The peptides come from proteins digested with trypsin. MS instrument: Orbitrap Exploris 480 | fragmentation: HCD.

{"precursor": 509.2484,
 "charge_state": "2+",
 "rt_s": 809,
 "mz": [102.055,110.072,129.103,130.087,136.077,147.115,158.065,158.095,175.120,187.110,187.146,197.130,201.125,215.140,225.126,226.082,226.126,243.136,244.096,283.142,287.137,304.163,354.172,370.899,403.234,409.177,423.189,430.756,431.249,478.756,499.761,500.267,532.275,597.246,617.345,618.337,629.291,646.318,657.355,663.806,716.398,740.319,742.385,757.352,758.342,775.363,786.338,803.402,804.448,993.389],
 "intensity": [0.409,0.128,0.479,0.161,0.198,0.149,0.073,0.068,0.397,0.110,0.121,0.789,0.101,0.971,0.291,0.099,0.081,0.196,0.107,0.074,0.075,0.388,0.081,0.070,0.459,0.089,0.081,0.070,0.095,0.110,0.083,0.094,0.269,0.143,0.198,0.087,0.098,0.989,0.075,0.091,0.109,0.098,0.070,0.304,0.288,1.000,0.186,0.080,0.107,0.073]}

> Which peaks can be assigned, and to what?
m/z 175.120: y(1)+ +R
m/z 304.163: y(2)+ +E
m/z 403.234: y(3)+ +V
m/z 532.275: y(4)+ +E
m/z 646.318: y(5)+ +N
m/z 775.363: y(6)+ +E
m/z 243.136: b(2)+ +EL
m/z 158.095: y(1)-NH3+
m/z 287.137: y(2)-NH3+
m/z 629.291: y(5)-NH3+
m/z 757.352: y(6)-H2O+
m/z 758.342: y(6)-NH3+
m/z 225.126: b(2)-H2O+
m/z 354.172: b(3)-H2O+
m/z 102.055: a(1)+
m/z 215.140: a(2)+
m/z 226.082: int. EN-H2O
m/z 244.096: int. EN

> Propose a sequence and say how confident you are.
ELENEVER [0.99]

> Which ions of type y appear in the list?
y1, y2, y3, y4, y5 and y6.

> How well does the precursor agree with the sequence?
Taking 509.2460 as the calculated m/z, the error equals +4.7 ppm.